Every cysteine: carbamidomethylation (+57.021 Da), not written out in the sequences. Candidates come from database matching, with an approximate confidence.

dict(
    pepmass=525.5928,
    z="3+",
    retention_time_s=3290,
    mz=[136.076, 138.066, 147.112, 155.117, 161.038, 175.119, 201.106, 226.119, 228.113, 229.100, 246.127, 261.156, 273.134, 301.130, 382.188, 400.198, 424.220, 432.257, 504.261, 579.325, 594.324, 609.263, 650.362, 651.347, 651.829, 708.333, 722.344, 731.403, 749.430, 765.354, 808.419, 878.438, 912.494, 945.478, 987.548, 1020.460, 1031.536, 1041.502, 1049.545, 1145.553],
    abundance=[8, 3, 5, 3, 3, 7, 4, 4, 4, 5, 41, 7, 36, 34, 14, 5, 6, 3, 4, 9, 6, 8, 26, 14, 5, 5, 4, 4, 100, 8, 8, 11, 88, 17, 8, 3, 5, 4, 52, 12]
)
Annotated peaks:
mz,ion
246.127,a2
945.478,y8
1145.553,y10
136.076,imm. Y
808.419,y7
261.156,y2
594.324,y5
424.220,y3
147.112,y1
1020.460,b10-H2O
ID: CIGVAEHDVGIYNK
Chance of being right: 99%
PTMs: only the fixed ones
Elemental formula: C68H107N19O22S
Calculated monoisotopic mass: 1573.7559 Da
Error: +0.4 ppm
Protein match: Glutamate dehydrogenase (g.30546, A0A1B6F7Z4)
Location: 312-325
Neutral mass: 1573.757 Da
Likely co-fragmented peptide: HYVAFSGLR [z=2] - y1 175.119, b2 301.130, b3 400.198, y4 432.257, y5 579.325, y6 650.362, y7 749.430, y8 912.494

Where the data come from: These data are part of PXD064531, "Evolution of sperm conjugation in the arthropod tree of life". Experimental condition: organism: Cuerna striata; material: spermatostyles (pooled from several males); extract: SDS-PAGE gel slice, in-gel tryptic digest; fraction: gel slice 2. The proteins had been digested by trypsin. The spectra were recorded on Orbitrap Fusion Lumos.